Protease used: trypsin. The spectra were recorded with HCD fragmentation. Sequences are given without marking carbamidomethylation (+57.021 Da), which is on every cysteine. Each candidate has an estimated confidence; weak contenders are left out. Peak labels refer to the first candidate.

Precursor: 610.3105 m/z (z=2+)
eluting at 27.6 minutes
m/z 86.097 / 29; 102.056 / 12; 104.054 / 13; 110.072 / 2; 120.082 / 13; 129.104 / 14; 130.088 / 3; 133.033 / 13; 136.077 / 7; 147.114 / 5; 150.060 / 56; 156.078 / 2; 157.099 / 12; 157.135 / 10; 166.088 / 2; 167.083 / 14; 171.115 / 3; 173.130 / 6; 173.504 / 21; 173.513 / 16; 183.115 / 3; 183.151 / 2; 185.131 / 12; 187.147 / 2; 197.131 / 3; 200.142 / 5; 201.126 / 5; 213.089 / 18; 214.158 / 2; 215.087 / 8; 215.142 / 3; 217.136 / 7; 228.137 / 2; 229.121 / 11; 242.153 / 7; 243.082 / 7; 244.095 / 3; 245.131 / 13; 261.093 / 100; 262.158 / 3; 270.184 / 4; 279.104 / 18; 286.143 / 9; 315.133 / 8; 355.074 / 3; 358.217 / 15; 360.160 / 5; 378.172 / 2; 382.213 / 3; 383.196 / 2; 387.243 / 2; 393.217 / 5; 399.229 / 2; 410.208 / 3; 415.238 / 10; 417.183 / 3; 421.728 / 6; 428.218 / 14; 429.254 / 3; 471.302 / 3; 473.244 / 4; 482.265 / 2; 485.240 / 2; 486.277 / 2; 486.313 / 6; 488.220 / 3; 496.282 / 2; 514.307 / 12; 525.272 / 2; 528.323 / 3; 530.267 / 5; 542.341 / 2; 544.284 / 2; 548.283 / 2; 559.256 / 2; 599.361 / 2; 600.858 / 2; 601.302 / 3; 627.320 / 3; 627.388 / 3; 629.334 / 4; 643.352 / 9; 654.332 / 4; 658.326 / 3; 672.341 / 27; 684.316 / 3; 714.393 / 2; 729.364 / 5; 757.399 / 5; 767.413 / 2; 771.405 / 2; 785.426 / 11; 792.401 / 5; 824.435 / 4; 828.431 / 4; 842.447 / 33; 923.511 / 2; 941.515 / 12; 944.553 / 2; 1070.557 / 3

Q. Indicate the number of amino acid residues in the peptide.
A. Number of residues: 12.

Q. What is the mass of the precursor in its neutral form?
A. It is 1218.606 Da, since (m/z − 1.00728) × 2 gives that value.

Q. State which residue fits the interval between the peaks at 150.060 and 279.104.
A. For a gap of 129.044, the match is glutamate (E), with residue mass 129.043.

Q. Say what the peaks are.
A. 86.097 -> imm L/I; 102.056 -> imm E; 104.054 -> imm M; 120.082 -> imm F; 129.104 -> internal-GV-28; 150.060 -> y1; 157.099 -> internal-GV; 157.135 -> a2; 171.115 -> internal-LG; 185.131 -> b2; 201.126 -> internal-VE-28; 213.089 -> internal-DP; 214.158 -> a3; 217.136 -> internal-PF-28; 229.121 -> internal-VE; 242.153 -> b3; 244.095 -> internal-GAD; 245.131 -> internal-PF; 261.093 -> y2-18; 270.184 -> internal-LGV; 279.104 -> y2; 286.143 -> internal-GVE; 315.133 -> internal-AGAD; 358.217 -> internal-PFL; 360.160 -> y3-18; 378.172 -> y3; 399.229 -> internal-LGVE; 410.208 -> b5-18; 415.238 -> internal-PFLG; 417.183 -> y4-18; 428.218 -> b5; 473.244 -> internal-DPFL; 514.307 -> internal-PFLGV; 525.272 -> b6; 530.267 -> y5-18; 548.283 -> y5; 601.302 -> precursor-18^2+; 643.352 -> internal-PFLGVE; 654.332 -> b7-18; 672.341 -> b7; 767.413 -> b8-18; 785.426 -> b8; 792.401 -> y7; 824.435 -> b9-18; 842.447 -> b9; 923.511 -> b10-18; 941.515 -> b10; 1070.557 -> b11

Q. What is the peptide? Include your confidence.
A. LAGADPFLGVEM, very strong, 99%

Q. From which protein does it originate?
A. Carbamoyl phosphate synthase arginine-specific large chain (CPA2, P03965), residues 922 to 933.

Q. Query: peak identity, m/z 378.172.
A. The ion y3 accounts for m/z 378.172: the last 3 residues (VEM), charge 1+.

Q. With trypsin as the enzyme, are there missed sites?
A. It has none.